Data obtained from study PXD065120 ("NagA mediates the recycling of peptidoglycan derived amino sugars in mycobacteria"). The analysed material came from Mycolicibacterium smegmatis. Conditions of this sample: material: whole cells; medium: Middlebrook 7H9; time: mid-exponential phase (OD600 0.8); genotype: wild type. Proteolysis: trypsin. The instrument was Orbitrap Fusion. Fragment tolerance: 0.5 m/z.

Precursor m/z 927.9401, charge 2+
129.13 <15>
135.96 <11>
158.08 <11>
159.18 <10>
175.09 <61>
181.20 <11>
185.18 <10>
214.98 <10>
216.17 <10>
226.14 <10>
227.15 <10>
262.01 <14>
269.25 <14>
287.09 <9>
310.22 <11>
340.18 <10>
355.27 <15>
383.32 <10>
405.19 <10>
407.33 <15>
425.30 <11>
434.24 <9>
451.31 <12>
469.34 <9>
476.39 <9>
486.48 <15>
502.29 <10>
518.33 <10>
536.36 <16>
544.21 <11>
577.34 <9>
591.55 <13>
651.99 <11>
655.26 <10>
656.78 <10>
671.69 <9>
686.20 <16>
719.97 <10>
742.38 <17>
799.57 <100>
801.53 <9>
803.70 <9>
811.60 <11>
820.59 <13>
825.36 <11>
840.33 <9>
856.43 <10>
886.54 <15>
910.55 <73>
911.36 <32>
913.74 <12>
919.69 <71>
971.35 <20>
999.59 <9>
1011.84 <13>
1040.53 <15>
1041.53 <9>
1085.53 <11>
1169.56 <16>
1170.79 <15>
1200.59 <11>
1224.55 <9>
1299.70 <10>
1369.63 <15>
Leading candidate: SQNRAEEAINSGFFER [0.99]
PTMs: none
Theoretical neutral mass: 1853.8656 Da
Precursor error: +0.0 ppm
Source protein: Beta-ketoadipyl CoA thiolase (MSMEG_5273, A0R2Y1)
Precursor neutral mass: 1853.866 Da
Order not fixed by the main ion series: S1-Q2, N3-R4, A5-E6, G12-F13, F14-E15
Ions assigned:
mz,ion
175.09,y_1
742.38,y_6
1169.56,y_10
686.20,b_6
1040.53,y_9
1369.63,y_12
886.54,b_8
820.59,y_14++
451.31,y_3
158.08,y_1-NH3
1085.53,a_10
1200.59,b_11
655.26,y_5
856.43,y_7
999.59,b_9
434.24,y_3-NH3
1041.53,y_9 13C